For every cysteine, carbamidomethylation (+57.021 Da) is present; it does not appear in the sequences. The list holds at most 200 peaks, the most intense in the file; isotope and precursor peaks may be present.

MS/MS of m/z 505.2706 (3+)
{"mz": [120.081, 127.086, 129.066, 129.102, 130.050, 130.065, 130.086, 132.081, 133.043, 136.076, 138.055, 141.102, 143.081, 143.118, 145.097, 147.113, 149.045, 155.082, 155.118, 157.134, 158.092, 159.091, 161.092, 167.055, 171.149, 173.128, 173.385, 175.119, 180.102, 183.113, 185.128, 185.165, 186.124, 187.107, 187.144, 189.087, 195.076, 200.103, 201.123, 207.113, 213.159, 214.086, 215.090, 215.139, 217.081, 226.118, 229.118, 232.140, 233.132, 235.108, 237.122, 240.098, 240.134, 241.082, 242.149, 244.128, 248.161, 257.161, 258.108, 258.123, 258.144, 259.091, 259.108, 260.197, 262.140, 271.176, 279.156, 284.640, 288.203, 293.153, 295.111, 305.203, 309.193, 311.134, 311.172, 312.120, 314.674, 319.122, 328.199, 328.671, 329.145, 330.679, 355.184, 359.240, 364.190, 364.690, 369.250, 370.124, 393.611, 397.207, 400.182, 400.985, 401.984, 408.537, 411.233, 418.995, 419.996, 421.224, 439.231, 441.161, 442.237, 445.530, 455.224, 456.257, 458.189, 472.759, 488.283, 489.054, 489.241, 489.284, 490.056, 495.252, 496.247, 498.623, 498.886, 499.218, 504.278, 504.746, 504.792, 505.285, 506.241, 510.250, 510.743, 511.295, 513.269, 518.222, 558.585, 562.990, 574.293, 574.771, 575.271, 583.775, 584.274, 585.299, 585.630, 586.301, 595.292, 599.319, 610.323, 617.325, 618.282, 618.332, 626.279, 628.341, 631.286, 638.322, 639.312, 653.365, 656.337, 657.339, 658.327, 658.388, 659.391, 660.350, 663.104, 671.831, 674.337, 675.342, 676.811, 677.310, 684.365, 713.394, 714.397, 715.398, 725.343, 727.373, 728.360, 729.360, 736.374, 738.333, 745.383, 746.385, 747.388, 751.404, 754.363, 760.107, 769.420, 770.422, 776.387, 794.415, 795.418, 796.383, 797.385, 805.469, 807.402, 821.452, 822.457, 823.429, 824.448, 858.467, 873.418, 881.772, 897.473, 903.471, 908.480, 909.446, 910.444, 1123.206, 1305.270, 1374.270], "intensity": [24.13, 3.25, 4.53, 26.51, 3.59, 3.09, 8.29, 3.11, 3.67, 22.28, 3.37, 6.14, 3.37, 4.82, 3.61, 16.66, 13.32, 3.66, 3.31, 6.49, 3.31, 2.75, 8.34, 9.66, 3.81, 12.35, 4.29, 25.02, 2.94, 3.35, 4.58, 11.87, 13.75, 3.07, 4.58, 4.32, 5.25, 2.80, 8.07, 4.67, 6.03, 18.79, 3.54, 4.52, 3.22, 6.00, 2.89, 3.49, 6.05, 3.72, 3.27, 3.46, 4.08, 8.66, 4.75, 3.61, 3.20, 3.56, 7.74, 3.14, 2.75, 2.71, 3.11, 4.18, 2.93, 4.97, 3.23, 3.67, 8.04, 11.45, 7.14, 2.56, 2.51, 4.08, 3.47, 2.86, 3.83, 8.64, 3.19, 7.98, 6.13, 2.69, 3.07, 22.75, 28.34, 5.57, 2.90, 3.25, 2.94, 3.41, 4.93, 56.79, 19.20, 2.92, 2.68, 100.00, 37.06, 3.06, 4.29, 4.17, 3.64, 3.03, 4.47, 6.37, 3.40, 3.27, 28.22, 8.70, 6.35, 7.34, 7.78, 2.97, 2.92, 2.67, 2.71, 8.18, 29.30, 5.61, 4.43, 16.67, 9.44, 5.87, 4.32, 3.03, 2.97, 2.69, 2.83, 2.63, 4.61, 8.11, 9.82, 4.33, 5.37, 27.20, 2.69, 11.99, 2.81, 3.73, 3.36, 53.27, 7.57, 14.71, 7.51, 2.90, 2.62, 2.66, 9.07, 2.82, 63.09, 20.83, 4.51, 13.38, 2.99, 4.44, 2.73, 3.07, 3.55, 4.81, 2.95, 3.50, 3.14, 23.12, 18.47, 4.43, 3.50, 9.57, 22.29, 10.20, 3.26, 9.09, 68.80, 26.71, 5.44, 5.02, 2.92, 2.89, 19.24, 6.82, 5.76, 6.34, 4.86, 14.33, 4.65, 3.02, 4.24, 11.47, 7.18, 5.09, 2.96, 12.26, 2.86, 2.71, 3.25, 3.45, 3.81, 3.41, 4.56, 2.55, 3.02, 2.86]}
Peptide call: KQAQEAIQEEAIR (99%)
PTMs: none; Theoretical neutral mass: 1512.7896 Da; Intensity explained: 40%; Cleavages seen: 11 of 12; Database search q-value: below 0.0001; Measured neutral mass: 1512.790 Da
Peak labels: 175.119 y1, 288.203 y2, 359.240 y3, 488.283 y4, 617.325 y5, 745.383 y6, 858.467 y7, 257.161 b2, 328.199 b3, 456.257 b4, 585.299 b5, 293.153 b5²⁺, 656.337 b6, 328.671 b6²⁺, 769.420 b7, 897.473 b8, 158.092 y1-NH3, 271.176 y2-NH3, 599.319 y5-H2O, 727.373 y6-H2O, 728.360 y6-NH3, 364.190 y6-H2O²⁺, 421.224 y7-NH3²⁺, 240.134 b2-NH3, 120.081 b2-H2O²⁺, 311.172 b3-NH3, 439.231 b4-NH3, 284.640 b5-NH3²⁺, 638.322 b6-H2O, 639.312 b6-NH3, 751.404 b7-H2O, 628.341 a6, 157.134 int AI-CO, 185.128 int AI, 200.103 int QA, 240.098 int QE-H2O, 241.082 int EE-H2O, 242.149 int IQ, 258.108 int QE, 259.091 int EE, 311.134 int AQE-H2O, 329.145 int AQE, 400.182 int AQEA, 458.189 int QEEA, 364.690 y6-H2O²⁺+i, 489.284 y4+i, 586.301 b5+i, 618.332 y5+i, 657.339 b6+i, 729.360 y6-NH3+i, 746.385 y6+i, 747.388 y6+2i, 770.422 b7+i

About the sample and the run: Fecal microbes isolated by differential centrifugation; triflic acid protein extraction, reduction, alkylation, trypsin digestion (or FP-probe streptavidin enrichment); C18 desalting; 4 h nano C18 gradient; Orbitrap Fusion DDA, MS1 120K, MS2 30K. Sample details: organism: human gut microbiota; material: fecal microbes (stool). Protease used: trypsin. Acquisition: HCD on Orbitrap Fusion.